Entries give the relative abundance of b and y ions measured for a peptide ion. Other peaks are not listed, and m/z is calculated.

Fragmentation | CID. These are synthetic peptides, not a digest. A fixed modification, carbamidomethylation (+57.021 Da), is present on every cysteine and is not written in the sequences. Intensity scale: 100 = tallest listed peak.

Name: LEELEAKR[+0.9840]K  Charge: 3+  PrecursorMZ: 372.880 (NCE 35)
147.113; 11 = y1 / 216.650; 3 = y3^2 / 243.134; 28 = b2 / 252.169; 27 = y4^2
304.198; 1 = y2 / 407.221; 6 = b7^2 / 437.753; 100 = y7^2 / 485.261; 3 = b4
485.764; 2 = b8^2 / 502.275; 59 = y8^2 / 503.330; 32 = y4 / 614.303; 4 = b5
685.340; 5 = b6

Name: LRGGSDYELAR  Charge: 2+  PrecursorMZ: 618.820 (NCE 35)
175.119; 3 = y1 / 236.137; 1 = b5^2 / 246.156; 2 = y2 / 270.192; 9 = b2
293.651; 2 = b6^2 / 359.240; 17 = y3 / 375.182; 1 = b7^2 / 439.704; 2 = b8^2
455.717; 1 = y8^2 / 471.267; 2 = b5 / 488.283; 6 = y4 / 496.246; 3 = b9^2
531.764; 2 = b10^2 / 562.278; 8 = y10^2 / 586.294; 100 = b6 / 651.346; 94 = y5
749.358; 5 = b7 / 766.373; 4 = y6 / 853.405; 4 = y7 / 878.400; 35 = b8
910.427; 4 = y8 / 967.448; 50 = y9 / 991.484; 10 = b9 / 1062.521; 24 = b10

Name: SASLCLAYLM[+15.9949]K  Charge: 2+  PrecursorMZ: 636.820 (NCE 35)
246.108; 4 = b3 / 294.148; 11 = y2 / 359.193; 4 = b4 / 407.232; 29 = y3
457.727; 10 = y7^2 / 514.269; 9 = y8^2 / 519.223; 6 = b5 / 557.785; 42 = y9^2
570.296; 100 = y4 / 593.304; 2 = y10^2 / 641.333; 3 = y5 / 703.344; 29 = b7
754.417; 31 = y6 / 866.408; 13 = b8 / 914.447; 66 = y7 / 979.492; 8 = b9
1027.531; 10 = y8 / 1114.563; 13 = y9 / 1126.527; 16 = b10